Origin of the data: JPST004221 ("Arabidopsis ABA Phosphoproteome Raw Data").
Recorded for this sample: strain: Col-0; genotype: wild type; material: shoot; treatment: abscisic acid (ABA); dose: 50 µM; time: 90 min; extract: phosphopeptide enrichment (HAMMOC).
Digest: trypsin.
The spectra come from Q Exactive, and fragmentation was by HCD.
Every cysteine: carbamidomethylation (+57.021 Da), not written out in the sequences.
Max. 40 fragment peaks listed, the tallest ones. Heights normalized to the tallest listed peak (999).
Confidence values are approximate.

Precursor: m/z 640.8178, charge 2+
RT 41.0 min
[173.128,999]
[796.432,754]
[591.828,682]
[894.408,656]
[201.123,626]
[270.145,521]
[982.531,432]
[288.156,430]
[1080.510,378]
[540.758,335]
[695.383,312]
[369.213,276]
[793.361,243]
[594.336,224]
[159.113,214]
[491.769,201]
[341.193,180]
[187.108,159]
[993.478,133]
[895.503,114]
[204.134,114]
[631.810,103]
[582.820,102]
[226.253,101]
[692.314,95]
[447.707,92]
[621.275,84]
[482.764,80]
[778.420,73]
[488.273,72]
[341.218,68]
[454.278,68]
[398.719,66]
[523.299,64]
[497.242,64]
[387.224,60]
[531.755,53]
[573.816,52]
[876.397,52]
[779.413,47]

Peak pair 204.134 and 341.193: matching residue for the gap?
The residue matching the gap of 137.059 is histidine (H), residue mass 137.059.

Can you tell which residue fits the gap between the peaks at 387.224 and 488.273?
The residue matching the gap of 101.049 is threonine (T), residue mass 101.048.

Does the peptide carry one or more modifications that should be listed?
Yes, it has phosphorylation on S8.

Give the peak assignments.
a2 173.128, y2-NH3 187.108, b2 201.123, y2 204.134, b3-H2O 270.145, b3 288.156, y3 341.193, b4-H2O 369.213, b4 387.224, y8-H3PO4^2 398.719, y8^2 447.707, y4 454.278, b5 488.273, y10-H3PO4^2 491.769, y9^2 497.242, y5-H3PO4 523.299, y10-H2O^2 531.755, y10^2 540.758, precursor-H3PO4^2 591.828, y6-H3PO4 594.336, y5 621.275, precursor-H2O^2 631.810, y6 692.314, y7-H3PO4 695.383, y7 793.361, y8-H3PO4 796.432, y8-H2O 876.397, y8 894.408, y9-H3PO4 895.503, y10-H3PO4 982.531, y9 993.478, y10 1080.510

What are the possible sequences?
SLSVTTAS[Phospho]LHGK
Conf.: very strong